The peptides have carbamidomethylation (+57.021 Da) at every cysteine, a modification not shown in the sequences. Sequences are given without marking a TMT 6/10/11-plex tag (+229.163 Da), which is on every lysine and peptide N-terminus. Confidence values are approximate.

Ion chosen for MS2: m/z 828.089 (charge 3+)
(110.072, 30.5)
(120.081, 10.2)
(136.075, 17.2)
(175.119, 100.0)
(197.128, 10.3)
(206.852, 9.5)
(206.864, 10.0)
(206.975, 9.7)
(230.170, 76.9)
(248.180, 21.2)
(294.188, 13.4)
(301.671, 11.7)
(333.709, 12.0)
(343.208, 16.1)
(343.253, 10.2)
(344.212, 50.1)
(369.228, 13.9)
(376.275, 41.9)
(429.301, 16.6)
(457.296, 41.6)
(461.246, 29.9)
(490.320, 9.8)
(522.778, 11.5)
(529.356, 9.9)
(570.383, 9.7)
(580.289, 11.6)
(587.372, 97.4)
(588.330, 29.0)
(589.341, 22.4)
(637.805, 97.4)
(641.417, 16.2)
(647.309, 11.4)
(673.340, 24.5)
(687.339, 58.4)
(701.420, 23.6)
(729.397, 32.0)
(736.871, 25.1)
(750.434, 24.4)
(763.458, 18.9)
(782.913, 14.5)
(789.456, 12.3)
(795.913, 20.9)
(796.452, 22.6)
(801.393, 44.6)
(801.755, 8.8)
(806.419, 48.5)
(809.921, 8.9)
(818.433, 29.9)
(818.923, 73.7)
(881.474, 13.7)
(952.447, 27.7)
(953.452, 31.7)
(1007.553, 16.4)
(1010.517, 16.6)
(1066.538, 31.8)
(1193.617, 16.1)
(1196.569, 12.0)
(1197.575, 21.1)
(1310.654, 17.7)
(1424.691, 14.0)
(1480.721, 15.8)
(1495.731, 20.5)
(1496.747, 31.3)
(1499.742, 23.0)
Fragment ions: 110.072 (Imm-H) | 120.081 (Imm-F) | 136.075 (Imm-Y) | 230.170 (cleaved tag) | 294.188 (y3 2+) | 333.709 (b4 2+) | 369.228 (b5 2+) | 376.275 (y1) | 490.320 (y2) | 522.778 (b7 2+) | 529.356 (b3) | 580.289 (b8 2+) | 587.372 (y3) | 637.805 (b9 2+) | 687.339 (b10 2+) | 736.871 (b11 2+) | 750.434 (y4) | 801.393 (b12 2+) | 881.474 (y5) | 1010.517 (y6)
Call: TVVHAFCDN[+0.9840]VVEMYPNK (prob. 99%)
Modifications: deamidation on N9
Share of listed intensity explained: 38%
Bond coverage: 13 of 16
Neutral mass: 2481.245 Da
Order not shown by the fragments: T1-V3, F6-C7

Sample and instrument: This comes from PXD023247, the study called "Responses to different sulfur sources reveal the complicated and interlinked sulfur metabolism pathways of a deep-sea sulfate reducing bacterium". Sample species: Oceanidesulfovibrio marinus. Sample details: run type: fraction series; strain: CS1; material: cells. The digestion used trypsin. Precursors were fragmented using HCD; instrument: Q Exactive Plus.